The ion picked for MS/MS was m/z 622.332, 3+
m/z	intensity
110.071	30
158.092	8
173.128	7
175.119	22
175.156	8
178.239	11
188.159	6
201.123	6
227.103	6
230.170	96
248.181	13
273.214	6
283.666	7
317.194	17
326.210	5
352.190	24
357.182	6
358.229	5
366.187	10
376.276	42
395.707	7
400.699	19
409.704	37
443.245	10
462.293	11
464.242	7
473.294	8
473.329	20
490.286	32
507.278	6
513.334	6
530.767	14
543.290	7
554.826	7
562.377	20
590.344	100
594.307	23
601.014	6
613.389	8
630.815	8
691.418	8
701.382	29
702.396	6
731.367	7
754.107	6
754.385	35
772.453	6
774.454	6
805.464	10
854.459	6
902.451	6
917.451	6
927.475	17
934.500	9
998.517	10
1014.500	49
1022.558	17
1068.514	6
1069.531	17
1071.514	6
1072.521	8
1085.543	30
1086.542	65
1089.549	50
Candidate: [TMT6plex]-YNSHSLENESVK[TMT6plex]
Match confidence: 99%
Other possibilities: none in contention
Modified residues: a TMT 6/10/11-plex tag on the N-terminus and a TMT 6/10/11-plex tag on K12; Monoisotopic mass: 1863.9732 Da; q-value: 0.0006; Protein: Myotubularin (MTM1, A0ABI7VRA0); Protein positions: 64-75; Taxon: Felis catus; Neutral mass: 1863.974 Da
Annotation:
110.071	30	imm H
158.092	8	?
173.128	7	?
175.119	22	?
175.156	8	?
178.239	11	?
188.159	6	?
201.123	6	?
227.103	6	?
230.170	96	intact tag
248.181	13	?
273.214	6	?
283.666	7	?
317.194	17	?
326.210	5	?
352.190	24	?
357.182	6	b4-H2O^2
358.229	5	?
366.187	10	b4^2
376.276	42	y1
395.707	7	?
400.699	19	b5-H2O^2
409.704	37	b5^2
443.245	10	?
462.293	11	?
464.242	7	?
473.294	8	?
473.329	20	?
490.286	32	?
507.278	6	b2
513.334	6	?
530.767	14	b7^2
543.290	7	?
554.826	7	?
562.377	20	y3
590.344	100	?
594.307	23	b3
601.014	6	?
613.389	8	?
630.815	8	?
691.418	8	y4
701.382	29	?
702.396	6	?
731.367	7	b4
754.107	6	?
754.385	35	?
772.453	6	?
774.454	6	?
805.464	10	y5
854.459	6	?
902.451	6	?
917.451	6	?
927.475	17	?
934.500	9	y6
998.517	10	?
1014.500	49	?
1022.558	17	?
1068.514	6	?
1069.531	17	?
1071.514	6	?
1072.521	8	?
1085.543	30	?
1086.542	65	?
1089.549	50	?

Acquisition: Sample species: Felis catus. Protein cleavage by trypsin. Spectrometer: Orbitrap Fusion Lumos.